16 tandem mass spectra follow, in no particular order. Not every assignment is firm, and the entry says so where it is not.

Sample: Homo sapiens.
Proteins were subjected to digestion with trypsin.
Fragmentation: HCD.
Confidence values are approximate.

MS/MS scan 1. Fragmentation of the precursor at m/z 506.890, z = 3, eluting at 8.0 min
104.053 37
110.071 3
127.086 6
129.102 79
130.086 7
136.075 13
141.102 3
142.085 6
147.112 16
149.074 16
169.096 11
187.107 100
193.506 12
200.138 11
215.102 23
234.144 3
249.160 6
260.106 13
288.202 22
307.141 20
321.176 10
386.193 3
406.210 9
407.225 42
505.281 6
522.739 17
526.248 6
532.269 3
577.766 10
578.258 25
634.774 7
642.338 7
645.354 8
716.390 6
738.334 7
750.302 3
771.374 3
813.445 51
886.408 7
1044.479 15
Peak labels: 147.112: y1 +K | 307.141: y2 +C[+57.0215] | 406.210: y3 +V | 505.281: y4 +V | 642.338: y5 +H | 771.374: y6 +E | 386.193: y6 2+ | 886.408: y7 +D | 1044.479: y9 +GT | 522.739: y9 2+ | 215.102: b2 +DV | 129.102: y1-H2O | 130.086: y1-NH3 | 578.258: y10-H2O 2+ | 187.107: a2 | 260.106: VC[+57.0215] internal | 104.053: immonium M | 110.071: immonium H
Ranking:
- DVMQ[+0.9840]GTDEHVVC[+57.0215]K - fairly high, 90%
- DVMQGTDEHVVC[+57.0215]K isolated at M+1 - very low, 5%
The extra dalton could be deamidation or an isotope peak.
PTMs: deamidation on Q4 and carbamidomethylation on C12

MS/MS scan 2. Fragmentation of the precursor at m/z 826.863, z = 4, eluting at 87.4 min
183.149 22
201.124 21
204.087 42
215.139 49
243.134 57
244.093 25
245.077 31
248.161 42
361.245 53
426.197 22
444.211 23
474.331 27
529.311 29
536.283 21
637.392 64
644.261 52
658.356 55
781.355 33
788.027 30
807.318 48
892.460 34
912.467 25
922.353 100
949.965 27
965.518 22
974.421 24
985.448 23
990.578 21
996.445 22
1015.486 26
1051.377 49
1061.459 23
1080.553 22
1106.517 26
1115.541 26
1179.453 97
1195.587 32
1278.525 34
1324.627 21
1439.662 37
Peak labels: 248.161: y2 +TK | 361.245: y3 +L | 474.331: y4 +I | 637.392: y5 +Y | 965.518: y8 +NDV | 1080.553: y9 +D | 1195.587: y10 +D | 1324.627: y11 +E | 1439.662: y12 +D | 644.261: b5 | 807.318: b6 +Y | 922.353: b7 +D | 1179.453: b9 +EQ | 1278.525: b10 +V | 201.124: SL internal | 215.139: LT internal | 244.093: QD internal | 245.077: DE internal | 444.211: SLQD internal
Ranking:
- RQDEDYDEQVEESLQDEDDNDVYILTK isolated at M+1 - fairly high, 90%
PTMs: none

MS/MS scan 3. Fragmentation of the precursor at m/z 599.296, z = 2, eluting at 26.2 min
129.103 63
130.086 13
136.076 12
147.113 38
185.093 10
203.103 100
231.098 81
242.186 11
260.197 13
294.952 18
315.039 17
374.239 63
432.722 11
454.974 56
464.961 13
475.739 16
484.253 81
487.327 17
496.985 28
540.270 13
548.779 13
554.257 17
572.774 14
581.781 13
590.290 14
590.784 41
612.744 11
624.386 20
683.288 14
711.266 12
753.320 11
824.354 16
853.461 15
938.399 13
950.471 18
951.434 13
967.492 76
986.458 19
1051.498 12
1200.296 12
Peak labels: 147.113: y1 +K | 260.197: y2 +L | 374.239: y3 +N | 487.327: y4 +I | 624.386: y5 +H | 853.461: y7 +ND | 967.492: y8 +N | 484.253: y8 2+ | 548.779: y9 2+ +E | 231.098: b2 +TE | 711.266: b6 | 824.354: b7 +I | 938.399: b8 +N | 1051.498: b9 +L | 129.103: y1-H2O | 130.086: y1-NH3 | 242.186: y2-H2O | 950.471: y8-NH3 | 475.739: y8-NH3 2+ | 540.270: y9-NH3 2+ | 203.103: a2 | 590.290: precursor-H2O 2+ | 590.784: precursor-NH3 2+
Ranking:
- TENNDHINLK - medium, 75%
- TENNN[+0.9840]HINLK - very low, 10%
- TENN[+0.9840]NHINLK - very low, 5%

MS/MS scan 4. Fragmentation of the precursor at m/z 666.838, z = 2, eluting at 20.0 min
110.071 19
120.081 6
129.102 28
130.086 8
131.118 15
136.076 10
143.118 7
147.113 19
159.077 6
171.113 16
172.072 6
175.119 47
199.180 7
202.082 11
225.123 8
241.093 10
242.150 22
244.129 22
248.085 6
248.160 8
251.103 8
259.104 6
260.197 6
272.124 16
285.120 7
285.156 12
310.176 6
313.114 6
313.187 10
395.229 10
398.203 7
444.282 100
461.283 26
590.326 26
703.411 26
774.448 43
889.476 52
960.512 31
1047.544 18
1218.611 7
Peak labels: 175.119: y1 +R | 461.283: y4 +SAK | 590.326: y5 +E | 703.411: y6 +L | 774.448: y7 +A | 889.476: y8 +D | 960.512: y9 +A | 1047.544: y10 +S | 1218.611: y12 +GN | 171.113: b2 +LG | 285.156: b3 +N | 143.118: a2 | 159.077: SA internal | 172.072: GN internal | 202.082: NS internal | 241.093: GNS-H2O internal | 259.104: GNS internal
Ranking:
- LGNSADALESAKR isolated at M+1 - medium, 75%
- LGN[+0.9840]SADALESAKR - very low, 15%
The extra dalton could be deamidation or an isotope peak.

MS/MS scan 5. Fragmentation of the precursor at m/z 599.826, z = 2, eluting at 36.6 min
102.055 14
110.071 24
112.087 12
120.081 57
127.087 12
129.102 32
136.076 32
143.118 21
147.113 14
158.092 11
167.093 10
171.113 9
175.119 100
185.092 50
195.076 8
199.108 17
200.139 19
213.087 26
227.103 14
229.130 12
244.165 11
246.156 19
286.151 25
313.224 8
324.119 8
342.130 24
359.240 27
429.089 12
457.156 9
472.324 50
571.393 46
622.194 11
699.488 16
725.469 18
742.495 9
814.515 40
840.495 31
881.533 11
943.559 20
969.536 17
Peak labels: 175.119: y1 +R | 246.156: y2 +A | 359.240: y3 +L | 472.324: y4 +I | 571.393: y5 +V | 699.488: y6 +K | 814.515: y7 +D | 943.559: y8 +E | 158.092: y1-NH3 | 229.130: y2-NH3 | 324.119: PED-H2O internal | 342.130: PED internal | 102.055: immonium E | 112.087: immonium R-NH3
Ranking:
- [+43.0058]-DPEDKVILAR - fairly high, 90%
- DPEDK[+43.0058]VILAR - very low, 10%
These differ only in where the modification sits.
PTMs: carbamylation on the N-terminus

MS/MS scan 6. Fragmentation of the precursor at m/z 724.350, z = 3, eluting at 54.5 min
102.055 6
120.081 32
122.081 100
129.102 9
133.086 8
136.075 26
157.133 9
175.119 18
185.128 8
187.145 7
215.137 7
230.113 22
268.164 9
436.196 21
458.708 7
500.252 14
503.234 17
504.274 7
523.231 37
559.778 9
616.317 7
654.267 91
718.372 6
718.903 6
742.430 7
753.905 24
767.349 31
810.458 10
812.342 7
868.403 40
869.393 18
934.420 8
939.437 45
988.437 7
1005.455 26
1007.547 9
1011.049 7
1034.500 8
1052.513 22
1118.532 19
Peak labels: 175.119: y1 +R | 436.196: y3 +C[+57.0215]T | 523.231: y4 +S | 654.267: y5 +M | 767.349: y6 +L | 868.403: y7 +T | 939.437: y8 +A | 1052.513: y9 +L | 230.113: b2 +TQ | 500.252: b5 +GNV | 934.420: b9 | 1005.455: b10 +A | 1118.532: b11 +I | 1034.500: y9-H2O | 988.437: b10-NH3 | 157.133: AI-CO internal | 185.128: AI internal | 187.145: TL-CO internal | 215.137: TL internal | 120.081: immonium F
Ranking:
- TQGNVFATDAILATLMSC[+57.0215]TR isolated at M+1 - fairly high, 90%
PTMs: carbamidomethylation on C18

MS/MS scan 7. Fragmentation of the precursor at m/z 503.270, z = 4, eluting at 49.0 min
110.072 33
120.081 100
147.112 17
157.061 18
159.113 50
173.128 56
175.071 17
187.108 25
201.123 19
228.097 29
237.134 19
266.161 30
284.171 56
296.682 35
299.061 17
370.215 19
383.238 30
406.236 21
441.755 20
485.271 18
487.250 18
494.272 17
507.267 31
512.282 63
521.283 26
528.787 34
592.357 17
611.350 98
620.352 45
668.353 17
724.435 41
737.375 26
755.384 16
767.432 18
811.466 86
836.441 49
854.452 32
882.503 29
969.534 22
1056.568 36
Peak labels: 147.112: y1 +K | 284.171: y2 +H | 383.238: y3 +V | 512.282: y4 +E | 611.350: y5 +V | 724.435: y6 +L | 811.466: y7 +S | 406.236: y7 2+ | 882.503: y8 +A | 441.755: y8 2+ | 969.534: y9 +S | 485.271: y9 2+ | 1056.568: y10 +S | 528.787: y10 2+ | 507.267: b5 | 620.352: b6 +I | 854.452: b8 +FS | 266.161: y2-H2O | 494.272: y4-H2O | 836.441: b8-H2O | 592.357: a6 | 157.061: SS-H2O internal | 159.113: SV-CO internal | 173.128: SL-CO internal | 175.071: SS internal | 187.108: SV internal | 201.123: SL internal | 237.134: VH internal | 110.072: immonium H | 120.081: immonium F
Ranking:
- VNVHGIFSVSSASLVEVHK isolated at M+1 - fairly high, 90%
PTMs: none

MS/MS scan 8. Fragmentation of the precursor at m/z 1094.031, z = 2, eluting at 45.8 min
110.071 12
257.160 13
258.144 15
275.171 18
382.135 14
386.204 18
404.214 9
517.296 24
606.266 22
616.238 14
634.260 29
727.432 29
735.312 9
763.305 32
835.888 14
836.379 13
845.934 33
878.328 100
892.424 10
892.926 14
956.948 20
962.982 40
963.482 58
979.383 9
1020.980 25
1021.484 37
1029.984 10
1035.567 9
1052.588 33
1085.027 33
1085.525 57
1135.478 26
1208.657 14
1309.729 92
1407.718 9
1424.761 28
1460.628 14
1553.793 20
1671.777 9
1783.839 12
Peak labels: 275.171: y2 +QK | 404.214: y3 +E | 517.296: y4 +L | 727.432: y6 +PI | 1052.588: y9 +PPM | 1309.729: y11 +TR | 1424.761: y12 +N[+0.9840] | 1553.793: y13 +E | 845.934: y14 2+ +H | 962.982: y16 2+ +SF | 634.260: b5 | 763.305: b6 +E | 878.328: b7 +N[+0.9840] | 979.383: b8 +T | 1135.478: b9 +R | 1460.628: b12 +PPM | 835.888: b14 2+ +PI | 1783.839: b15 +L | 892.424: b15 2+ | 956.948: b16 2+ +E | 1020.980: b17 2+ +Q | 257.160: y2-H2O | 258.144: y2-NH3 | 386.204: y3-H2O | 1035.567: y9-NH3 | 1407.718: y12-NH3 | 606.266: a5 | 735.312: a6 | 1085.027: precursor-H2O 2+ | 1085.525: precursor-NH3 2+ | 382.135: HEN[+0.9840] internal | 110.071: immonium H | 892.926: b15 2+ iso1 | 963.482: y16 2+ iso1 | 1021.484: b17 2+ iso1
Ranking:
- FDSFHEN[+0.9840]TRPPMPILEQK - high, 99%
PTMs: deamidation on N7

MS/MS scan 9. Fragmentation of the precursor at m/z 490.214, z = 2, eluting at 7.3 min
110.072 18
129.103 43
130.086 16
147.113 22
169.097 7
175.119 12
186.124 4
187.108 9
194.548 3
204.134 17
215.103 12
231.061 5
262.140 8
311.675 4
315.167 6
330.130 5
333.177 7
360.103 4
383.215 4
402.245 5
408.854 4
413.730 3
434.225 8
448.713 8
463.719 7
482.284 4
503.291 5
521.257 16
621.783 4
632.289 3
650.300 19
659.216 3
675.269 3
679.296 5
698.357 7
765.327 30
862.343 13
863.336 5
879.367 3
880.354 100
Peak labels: 147.113: y1 +K | 204.134: y2 +G | 333.177: y3 +E | 434.225: y4 +T | 521.257: y5 +S | 650.300: y6 +E | 765.327: y7 +D | 880.354: y8 +N[+0.9840] | 215.103: b2 +VN[+0.9840] | 330.130: b3 +D | 129.103: y1-H2O | 130.086: y1-NH3 | 186.124: y2-H2O | 315.167: y3-H2O | 632.289: y6-H2O | 862.343: y8-H2O | 187.108: a2 | 231.061: N[+0.9840]D internal | 360.103: N[+0.9840]DE internal
Ranking:
- VN[+0.9840]DESTEGK - high, 99%
PTMs: deamidation on N2

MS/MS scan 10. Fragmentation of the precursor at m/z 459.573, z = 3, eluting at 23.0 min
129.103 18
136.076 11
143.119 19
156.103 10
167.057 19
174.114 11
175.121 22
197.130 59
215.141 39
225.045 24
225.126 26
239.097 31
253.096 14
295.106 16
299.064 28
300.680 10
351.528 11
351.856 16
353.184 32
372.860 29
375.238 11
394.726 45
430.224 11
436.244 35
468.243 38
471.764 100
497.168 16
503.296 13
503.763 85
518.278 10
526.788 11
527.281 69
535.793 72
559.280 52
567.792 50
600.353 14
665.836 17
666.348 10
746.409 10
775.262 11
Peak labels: 175.121: y1 +R | 394.726: y6 2+ | 468.243: y7 2+ +M[+15.9949] | 503.763: y8 2+ +A | 567.792: y9 2+ +Q | 436.244: y7-CH4SO 2+ | 471.764: y8-CH4SO 2+ | 535.793: y9-CH4SO 2+ | 559.280: y9-NH3 2+ | 225.126: b2-H2O | 353.184: b3-H2O | 215.141: a2
Ranking:
- ELQAM[+15.9949]SEQLRR - high, 99%
PTMs: oxidation on M5

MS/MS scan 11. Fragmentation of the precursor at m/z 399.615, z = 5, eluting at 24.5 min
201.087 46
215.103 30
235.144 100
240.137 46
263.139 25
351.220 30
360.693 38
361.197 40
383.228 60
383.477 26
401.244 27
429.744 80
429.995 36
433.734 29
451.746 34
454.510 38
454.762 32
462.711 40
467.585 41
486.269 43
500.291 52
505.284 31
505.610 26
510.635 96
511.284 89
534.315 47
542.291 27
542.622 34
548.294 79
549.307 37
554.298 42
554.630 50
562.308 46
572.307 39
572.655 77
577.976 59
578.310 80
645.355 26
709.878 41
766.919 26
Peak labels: 645.355: y10 2+ | 709.878: y11 2+ +E | 511.284: y12 3+ +I | 554.298: y13 3+ +E | 577.976: y14 3+ +A | 263.139: b2 +YV | 572.307: y9-H2O 2+ | 235.144: a2 | 554.630: y13 3+ iso1 | 578.310: y14 3+ iso1
Ranking:
- YVAEIEKEKEENEKKK - fairly high, 90%
PTMs: none

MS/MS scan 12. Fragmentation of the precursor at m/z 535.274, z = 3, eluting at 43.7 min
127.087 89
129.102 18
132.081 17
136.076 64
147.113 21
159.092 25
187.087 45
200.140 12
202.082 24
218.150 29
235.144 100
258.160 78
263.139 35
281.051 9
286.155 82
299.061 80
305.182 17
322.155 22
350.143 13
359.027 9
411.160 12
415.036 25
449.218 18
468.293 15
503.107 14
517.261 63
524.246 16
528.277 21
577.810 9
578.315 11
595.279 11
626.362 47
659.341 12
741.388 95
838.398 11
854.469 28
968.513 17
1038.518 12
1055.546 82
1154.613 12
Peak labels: 147.113: y1 +K | 218.150: y2 +A | 468.293: y4 +HI | 626.362: y6 +GT | 741.388: y7 +D | 854.469: y8 +I | 968.513: y9 +N | 1055.546: y10 +S | 528.277: y10 2+ | 1154.613: y11 +V | 577.810: y11 2+ | 659.341: y12 2+ +Y | 286.155: b2 +VW | 449.218: b3 +Y | 129.102: y1-H2O | 200.140: y2-H2O | 1038.518: y10-NH3 | 258.160: a2 | 202.082: SN internal | 235.144: YV-CO internal | 263.139: YV internal | 411.160: DGTH internal | 136.076: immonium Y | 159.092: immonium W | 578.315: y11 2+ iso1
Ranking:
- VWYVSNIDGTHIAK isolated at M+1 - fairly high, 90%
PTMs: none

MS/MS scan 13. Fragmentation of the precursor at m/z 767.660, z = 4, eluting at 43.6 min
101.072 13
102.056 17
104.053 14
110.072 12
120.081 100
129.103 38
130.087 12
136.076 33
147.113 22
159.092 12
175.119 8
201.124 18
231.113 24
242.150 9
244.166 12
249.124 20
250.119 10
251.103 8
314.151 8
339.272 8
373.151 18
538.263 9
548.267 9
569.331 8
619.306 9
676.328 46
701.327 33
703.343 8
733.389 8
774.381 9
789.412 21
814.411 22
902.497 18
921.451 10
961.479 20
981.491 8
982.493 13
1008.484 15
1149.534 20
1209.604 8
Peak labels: 147.113: y1 +K | 548.267: y5 | 619.306: y6 +A | 676.328: y7 +G | 789.412: y8 +L | 902.497: y9 +L | 703.343: b6 | 774.381: b7 +A | 921.451: b8 +F | 1008.484: b9 +S | 129.103: y1-H2O | 130.087: y1-NH3 | 201.124: SI internal | 242.150: LGA internal | 101.072: immonium Q | 102.056: immonium E | 104.053: immonium M | 120.081: immonium F
Ranking:
- KVETNMAFSPFSIASLLTQVLLGAGENTK isolated at M+1 - medium, 75%
- KVETNMAFSPFSIASLLTQ[+0.9840]VLLGAGENTK - very low, 15%
The extra dalton could be deamidation or an isotope peak.

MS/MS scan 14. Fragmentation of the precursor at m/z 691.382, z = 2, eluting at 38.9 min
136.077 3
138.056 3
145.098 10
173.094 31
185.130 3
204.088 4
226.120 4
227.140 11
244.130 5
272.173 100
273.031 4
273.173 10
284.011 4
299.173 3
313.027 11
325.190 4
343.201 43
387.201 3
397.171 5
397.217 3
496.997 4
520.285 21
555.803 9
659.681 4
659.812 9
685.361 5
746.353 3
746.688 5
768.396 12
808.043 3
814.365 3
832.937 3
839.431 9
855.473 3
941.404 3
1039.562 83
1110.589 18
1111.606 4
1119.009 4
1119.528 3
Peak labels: 272.173: y2 +PR | 387.201: y3 +D | 685.361: y6 +NLA | 855.473: y8 +AV | 1039.562: y10 +PS | 520.285: y10 2+ | 555.803: y11 2+ +A | 173.094: b2 +TA | 343.201: b4 +VA | 1110.589: b12 | 325.190: b4-H2O | 145.098: a2 | 185.130: LA internal | 299.173: NLA internal
Ranking:
- TAVAPSAVNLADPR - fairly high, 85%
PTMs: none

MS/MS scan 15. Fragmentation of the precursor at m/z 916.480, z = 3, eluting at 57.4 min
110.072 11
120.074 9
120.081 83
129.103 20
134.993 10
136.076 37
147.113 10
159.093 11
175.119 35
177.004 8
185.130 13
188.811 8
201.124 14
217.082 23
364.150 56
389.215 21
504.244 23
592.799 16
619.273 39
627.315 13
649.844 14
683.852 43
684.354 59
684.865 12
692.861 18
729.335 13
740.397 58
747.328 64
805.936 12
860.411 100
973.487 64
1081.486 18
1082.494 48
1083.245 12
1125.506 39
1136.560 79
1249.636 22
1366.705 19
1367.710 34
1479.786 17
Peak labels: 175.119: y1 +R | 389.215: y3 +VD | 504.244: y4 +D | 619.273: y5 +D | 747.328: y6 +Q | 860.411: y7 +L | 973.487: y8 +L | 1136.560: y9 +Y | 1249.636: y10 +L | 185.130: b2 +AI | 592.799: b10 2+ | 692.861: b12 2+ +LS | 805.936: b14 2+ +LL | 1366.705: b12-H2O | 1367.710: b12-NH3 | 683.852: b12-H2O 2+ | 684.354: b12-NH3 2+ | 1479.786: b13-H2O | 740.397: b13-H2O 2+ | 201.124: LS internal | 110.072: immonium H | 136.076: immonium Y
Ranking:
- AILELHYSQELSLLYLLQDDVDR isolated at M+1 - fairly high, 90%
PTMs: none

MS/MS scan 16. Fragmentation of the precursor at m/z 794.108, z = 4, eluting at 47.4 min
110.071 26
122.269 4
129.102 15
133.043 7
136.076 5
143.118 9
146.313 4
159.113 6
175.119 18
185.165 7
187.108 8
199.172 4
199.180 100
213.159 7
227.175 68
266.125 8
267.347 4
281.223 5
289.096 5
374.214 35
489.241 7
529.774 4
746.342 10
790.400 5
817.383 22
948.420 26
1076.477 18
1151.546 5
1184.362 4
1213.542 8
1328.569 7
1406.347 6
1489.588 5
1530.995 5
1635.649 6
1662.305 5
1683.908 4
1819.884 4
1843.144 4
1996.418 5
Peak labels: 175.119: y1 +R | 374.214: y3 +AQ | 489.241: y4 +D | 746.342: y6 +QE | 817.383: y7 +A | 948.420: y8 +M | 1076.477: y9 +Q | 1213.542: y10 +H | 1328.569: y11 +N[+0.9840] | 227.175: b2 +LL | 199.180: a2 | 159.113: VS-CO internal | 185.165: LV-CO internal | 187.108: VS internal | 213.159: LV internal | 266.125: HQ internal | 289.096: C[+57.0215]Q internal | 110.071: immonium H | 133.043: immonium C(cam)
Ranking:
- LLVSMC[+57.0215]QGNRDENQSIN[+0.9840]HQMAQEDAQR - medium, 65%
- LLVSMC[+57.0215]QGNRDEN[+0.9840]QSINHQMAQEDAQR - very low, 5%
- LLVSMC[+57.0215]QGN[+0.9840]RDENQSINHQMAQEDAQR - very low, 5%
These differ only in where the modification sits.